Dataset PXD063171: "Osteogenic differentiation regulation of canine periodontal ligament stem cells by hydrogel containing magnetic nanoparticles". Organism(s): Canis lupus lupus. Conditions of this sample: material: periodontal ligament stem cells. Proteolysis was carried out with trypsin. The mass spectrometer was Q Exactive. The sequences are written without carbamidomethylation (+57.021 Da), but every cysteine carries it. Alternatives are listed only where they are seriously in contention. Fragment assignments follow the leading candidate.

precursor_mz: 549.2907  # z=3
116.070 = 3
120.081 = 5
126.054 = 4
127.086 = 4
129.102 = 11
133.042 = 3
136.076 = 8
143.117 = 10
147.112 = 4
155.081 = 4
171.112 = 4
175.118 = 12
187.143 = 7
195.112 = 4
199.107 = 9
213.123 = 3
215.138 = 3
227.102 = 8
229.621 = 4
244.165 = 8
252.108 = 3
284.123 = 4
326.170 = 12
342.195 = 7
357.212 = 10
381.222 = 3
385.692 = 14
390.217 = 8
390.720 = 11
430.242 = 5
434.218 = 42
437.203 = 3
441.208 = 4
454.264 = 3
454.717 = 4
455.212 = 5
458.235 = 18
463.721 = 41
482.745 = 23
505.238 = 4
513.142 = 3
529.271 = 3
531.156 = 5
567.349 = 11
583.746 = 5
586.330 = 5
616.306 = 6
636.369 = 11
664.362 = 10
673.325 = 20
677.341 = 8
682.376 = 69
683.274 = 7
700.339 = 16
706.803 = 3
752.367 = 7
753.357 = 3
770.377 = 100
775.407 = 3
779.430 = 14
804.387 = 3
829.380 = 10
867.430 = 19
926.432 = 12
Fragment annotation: 175.118 y1 +R; 458.235 y4 +PGE; 229.621 y4²⁺; 529.271 y5 +A; 616.306 y6 +S; 673.325 y7 +G; 770.377 y8 +P; 385.692 y8²⁺; 867.430 y9 +P; 434.218 y9²⁺; 482.745 y10²⁺ +P; 357.212 b3 +KVE; 454.264 b4 +P; 567.349 b5 +L; 682.376 b6 +D; 779.430 b7 +P; 390.217 b7²⁺; 441.208 y4-NH3; 752.367 y8-H2O; 753.357 y8-NH3; 664.362 b6-H2O; 127.086 internal PG-CO; 155.081 internal PG; 195.112 internal PP; 199.107 internal EP-CO; 227.102 internal EP; 284.123 internal PGE; 326.170 internal VEP; 455.212 internal EPLD
Proposed peptides:
- KVEPLDPPPGSAPGER, probability 99%
Formula: C72H116N20O24 | Monoisotopic mass: 1644.8471 Da | Matched intensity: 64% | Bond coverage: 11 of 15 | Protein: Tyrosine--tRNA ligase (YARS1, A0A8C0NIQ1) | Protein positions: 487-502 | Observed mass: 1644.850 Da